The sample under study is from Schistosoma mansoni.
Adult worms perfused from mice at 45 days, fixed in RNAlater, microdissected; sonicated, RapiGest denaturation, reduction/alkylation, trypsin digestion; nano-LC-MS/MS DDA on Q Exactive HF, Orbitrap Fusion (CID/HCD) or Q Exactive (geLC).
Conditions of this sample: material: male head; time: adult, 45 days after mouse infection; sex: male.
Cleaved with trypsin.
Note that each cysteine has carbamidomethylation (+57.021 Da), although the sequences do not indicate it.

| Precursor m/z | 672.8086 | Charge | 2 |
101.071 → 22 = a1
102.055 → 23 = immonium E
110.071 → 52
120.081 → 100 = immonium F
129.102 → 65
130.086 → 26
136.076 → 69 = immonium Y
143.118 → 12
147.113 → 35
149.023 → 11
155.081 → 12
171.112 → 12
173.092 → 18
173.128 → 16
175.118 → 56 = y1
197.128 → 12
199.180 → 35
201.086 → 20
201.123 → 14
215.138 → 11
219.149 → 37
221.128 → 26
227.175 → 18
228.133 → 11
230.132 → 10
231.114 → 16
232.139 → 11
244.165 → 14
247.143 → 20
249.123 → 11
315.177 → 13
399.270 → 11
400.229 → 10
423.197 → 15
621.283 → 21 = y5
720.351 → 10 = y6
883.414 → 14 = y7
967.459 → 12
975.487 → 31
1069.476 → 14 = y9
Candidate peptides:
#1 QFADYVTETDR (prob. 99%)
Modifications: none; Molecular formula: C58H85N15O22; Observed mass: 1343.603 Da